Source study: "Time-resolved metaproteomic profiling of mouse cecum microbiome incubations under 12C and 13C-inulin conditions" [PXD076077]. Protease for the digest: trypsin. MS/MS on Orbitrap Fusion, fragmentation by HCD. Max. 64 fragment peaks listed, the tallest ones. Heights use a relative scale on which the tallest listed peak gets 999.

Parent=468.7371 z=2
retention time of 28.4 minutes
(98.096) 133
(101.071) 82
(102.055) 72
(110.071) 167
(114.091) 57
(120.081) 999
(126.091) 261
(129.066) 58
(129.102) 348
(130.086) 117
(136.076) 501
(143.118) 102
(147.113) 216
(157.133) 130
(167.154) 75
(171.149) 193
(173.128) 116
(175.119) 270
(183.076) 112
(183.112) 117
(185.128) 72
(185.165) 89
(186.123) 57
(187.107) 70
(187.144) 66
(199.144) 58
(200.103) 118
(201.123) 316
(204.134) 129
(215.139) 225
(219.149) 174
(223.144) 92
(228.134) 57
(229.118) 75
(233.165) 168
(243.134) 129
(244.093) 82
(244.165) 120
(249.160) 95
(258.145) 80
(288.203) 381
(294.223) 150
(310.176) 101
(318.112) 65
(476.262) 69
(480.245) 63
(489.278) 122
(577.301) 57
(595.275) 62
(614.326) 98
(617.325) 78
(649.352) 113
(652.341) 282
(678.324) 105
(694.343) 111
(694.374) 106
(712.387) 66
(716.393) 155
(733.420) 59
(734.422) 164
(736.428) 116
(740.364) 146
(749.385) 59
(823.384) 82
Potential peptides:
1. IEVDFEGK | high, 99%
PTMs: none
Formula: C42H65N9O15
Matched intensity: 29%
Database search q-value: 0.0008
Observed mass: 935.460 Da
Residues whose order the peaks leave open: F5-E6
Identified fragments: 102.055 Imm-E; 120.081 Imm-F; 129.102 y1-H2O; 130.086 y1-NH3; 147.113 y1; 186.123 y2-H2O; 187.107 y2-NH3; 204.134 y2; 215.139 a2; 243.134 b2; 480.245 y4; 595.275 y5; 694.343 y6; 823.384 y7